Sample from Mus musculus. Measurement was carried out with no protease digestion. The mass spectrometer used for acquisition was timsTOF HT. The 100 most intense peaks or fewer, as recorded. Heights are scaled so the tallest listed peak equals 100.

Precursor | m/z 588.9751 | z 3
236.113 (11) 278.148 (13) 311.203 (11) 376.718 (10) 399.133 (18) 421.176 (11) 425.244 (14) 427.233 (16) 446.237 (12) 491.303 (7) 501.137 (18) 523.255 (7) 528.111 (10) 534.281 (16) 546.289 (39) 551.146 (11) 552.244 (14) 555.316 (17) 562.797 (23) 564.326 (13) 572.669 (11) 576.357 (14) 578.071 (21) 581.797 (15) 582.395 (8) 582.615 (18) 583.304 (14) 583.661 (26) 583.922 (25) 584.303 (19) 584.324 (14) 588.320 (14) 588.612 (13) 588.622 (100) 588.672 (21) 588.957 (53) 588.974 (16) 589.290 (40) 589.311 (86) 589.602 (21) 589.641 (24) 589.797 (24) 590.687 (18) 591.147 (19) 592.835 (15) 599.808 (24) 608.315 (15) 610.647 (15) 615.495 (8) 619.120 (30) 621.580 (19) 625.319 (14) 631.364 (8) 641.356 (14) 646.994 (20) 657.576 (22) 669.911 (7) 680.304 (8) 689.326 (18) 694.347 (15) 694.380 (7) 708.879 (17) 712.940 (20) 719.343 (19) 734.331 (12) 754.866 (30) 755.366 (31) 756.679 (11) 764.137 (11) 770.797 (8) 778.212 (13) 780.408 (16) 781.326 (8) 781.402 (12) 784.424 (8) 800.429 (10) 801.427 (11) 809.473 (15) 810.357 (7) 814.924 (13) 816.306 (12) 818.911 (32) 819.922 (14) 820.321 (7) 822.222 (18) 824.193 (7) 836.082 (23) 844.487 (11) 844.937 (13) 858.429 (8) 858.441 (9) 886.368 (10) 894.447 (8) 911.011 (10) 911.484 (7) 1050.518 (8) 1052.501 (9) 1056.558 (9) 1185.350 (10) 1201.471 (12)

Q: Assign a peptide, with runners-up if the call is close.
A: KKAYSMAKYLRDSGF - 99%

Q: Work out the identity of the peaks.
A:
- b3-NH3, 311.203
- b8-NH3++, 446.237
- b4, 491.303
- parent-NH3+++, 583.304
- b10-NH3++, 584.324
- parent+++, 588.974
- b10++, 592.835
- y6, 694.347
- y12++, 719.343
- y13++, 754.866
- y13++ isotope, 755.366
- b7, 780.408
- b14++, 800.429
- y14++, 818.911
- y9, 1056.558

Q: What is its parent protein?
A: Profilin-2 (Pfn2, Q9JJV2), residues 126 to 140.

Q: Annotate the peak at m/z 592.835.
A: The identity of the m/z 592.835 peak is b10++: the first 10 residues (KKAYSMAKYL), charge 2+.

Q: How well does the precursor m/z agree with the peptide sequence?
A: Theoretical m/z = 588.9749, thus error = +0.3 ppm.